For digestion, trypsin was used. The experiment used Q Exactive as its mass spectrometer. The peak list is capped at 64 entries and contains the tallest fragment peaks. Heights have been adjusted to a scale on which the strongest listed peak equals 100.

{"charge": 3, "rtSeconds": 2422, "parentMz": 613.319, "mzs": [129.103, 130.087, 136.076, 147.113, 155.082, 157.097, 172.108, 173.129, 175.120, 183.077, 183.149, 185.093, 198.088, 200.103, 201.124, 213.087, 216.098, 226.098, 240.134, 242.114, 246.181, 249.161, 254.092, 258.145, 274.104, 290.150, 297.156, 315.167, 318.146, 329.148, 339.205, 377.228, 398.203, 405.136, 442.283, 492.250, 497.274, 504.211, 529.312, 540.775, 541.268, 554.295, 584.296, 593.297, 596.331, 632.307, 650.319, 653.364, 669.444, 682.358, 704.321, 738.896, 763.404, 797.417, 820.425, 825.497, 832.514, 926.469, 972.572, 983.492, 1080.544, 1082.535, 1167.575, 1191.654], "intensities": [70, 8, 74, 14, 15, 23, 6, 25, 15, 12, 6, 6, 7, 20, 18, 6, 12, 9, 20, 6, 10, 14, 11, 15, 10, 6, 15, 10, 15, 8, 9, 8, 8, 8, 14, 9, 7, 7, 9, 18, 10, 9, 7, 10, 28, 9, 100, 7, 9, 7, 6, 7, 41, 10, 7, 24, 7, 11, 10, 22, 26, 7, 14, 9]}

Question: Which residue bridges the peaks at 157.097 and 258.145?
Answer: Gap 101.048: threonine (T), residue mass 101.048.

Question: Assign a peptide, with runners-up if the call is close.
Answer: GVTVNTVSPGYIGTDMVK (confident)

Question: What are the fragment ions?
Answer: a2 (129.103), y1-NH3 (130.087), imm(Y) (136.076), y1 (147.113), int(PG) (155.082), b2 (157.097), int(VT-CO) (173.129), int(SP) (185.093), int(NT-H2O) (198.088), int(VT) (201.124), int(NT) (216.098), b3-H2O (240.134), int(SPG) (242.114), y2 (246.181), b3 (258.145), int(GTD) (274.104), y5 2+ (297.156), int(TVN) (315.167), int(PGY) (318.146), b4-H2O (339.205), y4 (492.250), y10 2+ (540.775), b6-H2O (554.295), y11 2+ (584.296), y5 (593.297), y6-H2O (632.307), y6 (650.319), b7-H2O (653.364), y7 (763.404), y8 (926.469), y9 (983.492), y10 (1080.544), y11 (1167.575)